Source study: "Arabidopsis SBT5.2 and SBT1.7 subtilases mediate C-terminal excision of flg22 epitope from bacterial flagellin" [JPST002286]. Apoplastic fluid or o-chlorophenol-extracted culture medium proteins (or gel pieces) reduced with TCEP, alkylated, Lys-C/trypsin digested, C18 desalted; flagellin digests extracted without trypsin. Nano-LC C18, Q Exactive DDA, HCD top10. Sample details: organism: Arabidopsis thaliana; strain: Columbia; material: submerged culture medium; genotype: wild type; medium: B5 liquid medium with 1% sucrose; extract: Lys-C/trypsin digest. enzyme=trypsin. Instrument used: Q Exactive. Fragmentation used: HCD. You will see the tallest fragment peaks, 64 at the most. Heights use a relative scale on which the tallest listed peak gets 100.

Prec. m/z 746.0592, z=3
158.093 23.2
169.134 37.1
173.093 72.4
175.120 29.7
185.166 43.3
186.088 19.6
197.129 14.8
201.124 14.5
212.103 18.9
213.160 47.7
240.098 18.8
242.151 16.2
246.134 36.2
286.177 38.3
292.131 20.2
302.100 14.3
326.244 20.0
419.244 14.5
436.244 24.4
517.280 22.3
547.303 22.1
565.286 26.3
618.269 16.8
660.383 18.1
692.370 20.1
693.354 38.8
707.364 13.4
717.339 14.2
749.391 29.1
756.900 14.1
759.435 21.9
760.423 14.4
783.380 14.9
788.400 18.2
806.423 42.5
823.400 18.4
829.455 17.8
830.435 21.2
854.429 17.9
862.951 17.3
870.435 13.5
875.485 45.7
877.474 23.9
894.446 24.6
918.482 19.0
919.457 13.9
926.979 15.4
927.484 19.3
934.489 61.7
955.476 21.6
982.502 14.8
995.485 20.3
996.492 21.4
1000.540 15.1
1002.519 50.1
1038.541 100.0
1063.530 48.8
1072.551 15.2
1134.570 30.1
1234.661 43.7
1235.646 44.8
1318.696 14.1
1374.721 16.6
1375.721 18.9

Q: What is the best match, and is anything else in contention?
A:
1. TALVLYHGM[Oxidation]PVYQSLQMLR [confident, 98%]

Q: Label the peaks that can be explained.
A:
158.093	y(1)-NH3
173.093	b(2)
175.120	y(1)
286.177	b(3)
326.244	int. LVL
419.244	y(3)
547.303	y(4)
660.383	y(5)
788.400	y(13) 2+
875.485	y(7)
1002.519	b(9)
1038.541	y(8)
1234.661	y(10)
1374.721	y(12)-CH4SO
1375.721	y(12)-CH4SO M+1

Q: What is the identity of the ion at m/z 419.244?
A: The signal at m/z 419.244 corresponds to y(3), namely the last 3 residues (MLR), charge 1+.

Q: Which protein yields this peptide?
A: Fasciclin-like arabinogalactan protein 2 (FLA2, Q9SU13, Arabidopsis thaliana), residues 250 to 268; it is shared, with other genes numbering 3.

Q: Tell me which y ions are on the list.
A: y1, y3, y4, y5, y7, y8, y10 and y13.